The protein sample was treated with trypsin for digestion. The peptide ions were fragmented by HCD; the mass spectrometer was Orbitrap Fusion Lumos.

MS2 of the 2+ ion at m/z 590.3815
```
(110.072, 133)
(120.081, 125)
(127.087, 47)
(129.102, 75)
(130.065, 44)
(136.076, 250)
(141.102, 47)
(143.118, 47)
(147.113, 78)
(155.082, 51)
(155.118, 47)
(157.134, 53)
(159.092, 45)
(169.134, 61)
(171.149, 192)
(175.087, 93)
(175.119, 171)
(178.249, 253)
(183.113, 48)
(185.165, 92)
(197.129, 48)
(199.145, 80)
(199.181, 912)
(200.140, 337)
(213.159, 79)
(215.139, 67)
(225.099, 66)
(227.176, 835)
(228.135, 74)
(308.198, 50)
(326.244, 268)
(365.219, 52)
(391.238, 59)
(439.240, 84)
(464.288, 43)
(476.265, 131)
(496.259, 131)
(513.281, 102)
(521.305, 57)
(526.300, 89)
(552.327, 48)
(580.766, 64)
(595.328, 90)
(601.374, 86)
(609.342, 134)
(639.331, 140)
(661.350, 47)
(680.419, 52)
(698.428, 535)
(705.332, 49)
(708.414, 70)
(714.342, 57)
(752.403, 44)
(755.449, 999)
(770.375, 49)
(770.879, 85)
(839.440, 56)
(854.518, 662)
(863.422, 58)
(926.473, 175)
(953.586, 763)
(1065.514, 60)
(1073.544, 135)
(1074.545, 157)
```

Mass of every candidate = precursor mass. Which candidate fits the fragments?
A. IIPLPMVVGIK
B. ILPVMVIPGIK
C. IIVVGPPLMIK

C (IIVVGPPLMIK). Matching b and y ions: 3 for A, 3 for B and 9 for C.

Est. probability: 0.99
Ion assignments:
127.087 → GP-CO internal
129.102 → y1-H2O
147.113 → y1
155.082 → GP internal
171.149 → VV-CO internal
185.165 → IV-CO internal
199.145 → VV internal
199.181 → a2
213.159 → IV internal
227.176 → b2
308.198 → PPL internal
326.244 → b3
365.219 → GPPL internal
391.238 → y3
439.240 → PPLM internal
601.374 → y5
698.428 → y6
755.449 → y7
854.518 → y8
953.586 → y9